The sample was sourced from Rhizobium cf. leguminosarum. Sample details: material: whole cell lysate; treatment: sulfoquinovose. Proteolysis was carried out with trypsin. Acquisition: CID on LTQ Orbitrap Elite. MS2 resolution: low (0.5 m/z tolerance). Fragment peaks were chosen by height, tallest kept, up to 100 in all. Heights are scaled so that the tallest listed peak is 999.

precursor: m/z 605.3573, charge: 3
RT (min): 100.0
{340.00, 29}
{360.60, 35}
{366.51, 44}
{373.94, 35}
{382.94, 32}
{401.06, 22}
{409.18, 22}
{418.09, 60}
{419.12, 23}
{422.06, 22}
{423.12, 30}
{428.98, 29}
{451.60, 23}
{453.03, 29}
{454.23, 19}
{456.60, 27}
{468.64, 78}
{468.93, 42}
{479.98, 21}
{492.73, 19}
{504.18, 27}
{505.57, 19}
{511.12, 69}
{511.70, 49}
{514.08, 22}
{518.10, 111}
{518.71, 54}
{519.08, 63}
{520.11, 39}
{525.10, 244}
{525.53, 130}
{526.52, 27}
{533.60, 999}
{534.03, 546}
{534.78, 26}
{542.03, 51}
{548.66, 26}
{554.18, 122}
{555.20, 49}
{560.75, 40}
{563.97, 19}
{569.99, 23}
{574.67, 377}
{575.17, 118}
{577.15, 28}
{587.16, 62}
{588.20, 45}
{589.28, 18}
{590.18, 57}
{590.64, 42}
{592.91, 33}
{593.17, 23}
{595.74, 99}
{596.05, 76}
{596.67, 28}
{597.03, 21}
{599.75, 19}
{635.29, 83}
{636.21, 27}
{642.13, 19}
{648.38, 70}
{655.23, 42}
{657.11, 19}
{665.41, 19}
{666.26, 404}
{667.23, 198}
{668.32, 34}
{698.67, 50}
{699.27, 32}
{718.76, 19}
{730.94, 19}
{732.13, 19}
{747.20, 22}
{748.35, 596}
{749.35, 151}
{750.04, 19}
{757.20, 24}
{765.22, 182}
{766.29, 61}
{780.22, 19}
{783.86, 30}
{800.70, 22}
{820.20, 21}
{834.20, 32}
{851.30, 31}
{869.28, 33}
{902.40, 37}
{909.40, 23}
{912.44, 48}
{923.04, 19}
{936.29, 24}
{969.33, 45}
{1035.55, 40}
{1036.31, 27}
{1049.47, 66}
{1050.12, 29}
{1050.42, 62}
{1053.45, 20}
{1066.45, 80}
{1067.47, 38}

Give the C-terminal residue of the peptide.
Lysine (K).

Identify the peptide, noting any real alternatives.
ISAHLLIPGFVFTGLTK
Est. probability: 99%

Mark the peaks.
b4 409.18, y4 418.09, y4 isotope 419.12, b5-H2O 504.18, b10++ 525.53, y10++ 533.60, b11++ 574.67, b6 635.29, b6 isotope 636.21, y6 666.26, y6 isotope 667.23, b7 748.35, b7 isotope 749.35, y7 765.22, y7 isotope 766.29, b9 902.40, y8 912.44, y9 969.33, y10 1066.45, y10 isotope 1067.47

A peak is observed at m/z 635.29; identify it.
The peak at m/z 635.29 comes from b6, that is, the first 6 residues (ISAHLL), charge 1+.

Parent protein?
Short-chain dehydrogenase (BMW22_23170, A0A1L3ZEP6, Rhizobium leguminosarum), residues 196 to 212; number of other genes with the same peptide: 21.

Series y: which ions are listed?
y4, y6, y7, y8, y9 and y10.